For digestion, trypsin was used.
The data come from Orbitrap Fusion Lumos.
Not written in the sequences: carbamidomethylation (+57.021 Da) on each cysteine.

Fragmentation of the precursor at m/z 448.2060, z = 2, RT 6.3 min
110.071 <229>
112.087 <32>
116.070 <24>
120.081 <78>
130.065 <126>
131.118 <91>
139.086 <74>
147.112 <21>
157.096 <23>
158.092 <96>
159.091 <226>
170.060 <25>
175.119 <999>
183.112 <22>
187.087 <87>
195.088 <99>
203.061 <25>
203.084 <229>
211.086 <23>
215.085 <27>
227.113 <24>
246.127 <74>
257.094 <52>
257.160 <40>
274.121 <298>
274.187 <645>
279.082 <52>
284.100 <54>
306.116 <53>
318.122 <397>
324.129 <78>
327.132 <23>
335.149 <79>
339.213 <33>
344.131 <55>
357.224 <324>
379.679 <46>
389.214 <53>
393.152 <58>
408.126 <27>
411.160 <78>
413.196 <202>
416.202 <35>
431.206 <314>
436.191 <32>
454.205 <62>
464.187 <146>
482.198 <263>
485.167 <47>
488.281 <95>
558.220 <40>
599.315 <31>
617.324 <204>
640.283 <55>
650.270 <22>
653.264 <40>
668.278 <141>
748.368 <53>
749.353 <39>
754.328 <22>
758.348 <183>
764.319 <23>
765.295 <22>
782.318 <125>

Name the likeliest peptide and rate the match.
M(ox)MEVDVR 0.95

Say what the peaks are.
175.119 = y_1, 274.187 = y_2, 389.214 = y_3, 488.281 = y_4, 617.324 = y_5, 748.368 = y_6, 279.082 = b_2, 408.126 = b_3, 158.092 = y_1-NH3, 257.160 = y_2-NH3, 599.315 = y_5-H2O, 215.085 = b_2-CH4SO, 558.220 = b_5-CH4SO, 416.202 = prec-CH4SO 2+, 112.087 = imm. R-NH3

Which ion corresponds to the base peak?
The ion y_1 gives the peak at m/z 175.119; it corresponds to the last residue (R), charge 1+.

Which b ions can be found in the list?
b2 and b3.

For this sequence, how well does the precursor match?
Calculation gives m/z 448.2042, hence an error of +3.9 ppm.